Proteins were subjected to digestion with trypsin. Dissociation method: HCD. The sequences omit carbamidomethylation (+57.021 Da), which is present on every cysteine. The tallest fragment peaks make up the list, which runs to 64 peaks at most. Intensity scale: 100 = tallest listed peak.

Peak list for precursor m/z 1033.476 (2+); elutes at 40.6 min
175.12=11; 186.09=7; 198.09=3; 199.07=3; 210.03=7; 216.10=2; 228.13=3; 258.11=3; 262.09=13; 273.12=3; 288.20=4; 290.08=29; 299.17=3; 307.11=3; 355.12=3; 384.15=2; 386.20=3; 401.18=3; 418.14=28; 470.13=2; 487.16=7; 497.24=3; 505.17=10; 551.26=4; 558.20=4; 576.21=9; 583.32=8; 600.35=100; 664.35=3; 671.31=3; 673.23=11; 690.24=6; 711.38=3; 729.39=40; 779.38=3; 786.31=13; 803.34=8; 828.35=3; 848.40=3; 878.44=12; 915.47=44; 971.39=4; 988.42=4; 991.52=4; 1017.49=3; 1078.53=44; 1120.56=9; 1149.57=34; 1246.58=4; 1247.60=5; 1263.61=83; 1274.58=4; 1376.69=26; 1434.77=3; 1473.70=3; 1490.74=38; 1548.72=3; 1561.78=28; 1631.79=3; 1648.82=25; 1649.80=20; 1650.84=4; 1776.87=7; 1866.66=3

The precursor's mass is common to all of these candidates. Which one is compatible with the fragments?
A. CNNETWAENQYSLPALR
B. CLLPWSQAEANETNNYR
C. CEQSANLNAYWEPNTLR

CEQSANLNAYWEPNTLR, listed as C.

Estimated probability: 99%
Fragment matches: 175.12 = y1+ | 186.09 = int AN | 198.09 = int QS-H2O | 216.10 = int QS | 228.13 = int NL | 258.11 = int EQ | 262.09 = a2+ | 273.12 = int SAN | 288.20 = y2+ | 290.08 = b2+ | 299.17 = int ANL | 401.18 = int QSAN | 418.14 = b3+ | 487.16 = b4-H2O+ | 505.17 = b4+ | 558.20 = b5-H2O+ | 576.21 = b5+ | 583.32 = y5-NH3+ | 600.35 = y5+ | 673.23 = b6-NH3+ | 690.24 = b6+ | 711.38 = y6-H2O+ | 729.39 = y6+ | 786.31 = b7-NH3+ | 803.34 = b7+ | 915.47 = y7+ | 971.39 = b9-NH3+ | 988.42 = b9+ | 1078.53 = y8+ | 1149.57 = y9+ | 1246.58 = y10-NH3+ | 1263.61 = y10+ | 1376.69 = y11+ | 1473.70 = y12-NH3+ | 1490.74 = y12+ | 1561.78 = y13+ | 1631.79 = y14-NH3+ | 1648.82 = y14+ | 1776.87 = y15+